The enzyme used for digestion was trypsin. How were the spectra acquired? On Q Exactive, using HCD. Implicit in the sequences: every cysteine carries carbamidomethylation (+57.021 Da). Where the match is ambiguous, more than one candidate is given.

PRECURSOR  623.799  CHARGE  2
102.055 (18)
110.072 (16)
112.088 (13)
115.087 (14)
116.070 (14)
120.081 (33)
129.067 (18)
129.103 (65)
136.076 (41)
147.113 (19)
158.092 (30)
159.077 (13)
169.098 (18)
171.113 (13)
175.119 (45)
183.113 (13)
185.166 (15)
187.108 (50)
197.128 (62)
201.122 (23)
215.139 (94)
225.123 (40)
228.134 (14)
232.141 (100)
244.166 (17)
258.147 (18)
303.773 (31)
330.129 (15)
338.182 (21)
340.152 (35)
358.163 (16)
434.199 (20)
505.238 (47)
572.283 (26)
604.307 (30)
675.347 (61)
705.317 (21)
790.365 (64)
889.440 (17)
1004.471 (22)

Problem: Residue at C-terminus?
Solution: The residue is arginine (R).

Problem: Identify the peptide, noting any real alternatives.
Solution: EIDVDAVASDGR (99%)

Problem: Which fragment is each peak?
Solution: 175.119 [y1] | 232.141 [y2] | 434.199 [y4] | 505.238 [y5] | 604.307 [y6] | 675.347 [y7] | 790.365 [y8] | 889.440 [y9] | 1004.471 [y10] | 358.163 [b3] | 158.092 [y1-NH3] | 225.123 [b2-H2O] | 340.152 [b3-H2O] | 102.055 [a1] | 215.139 [a2] | 159.077 [internal-AS] | 171.113 [internal-AV] | 258.147 [internal-VAS] | 330.129 [internal-DVD] | 112.088 [immonium R-NH3]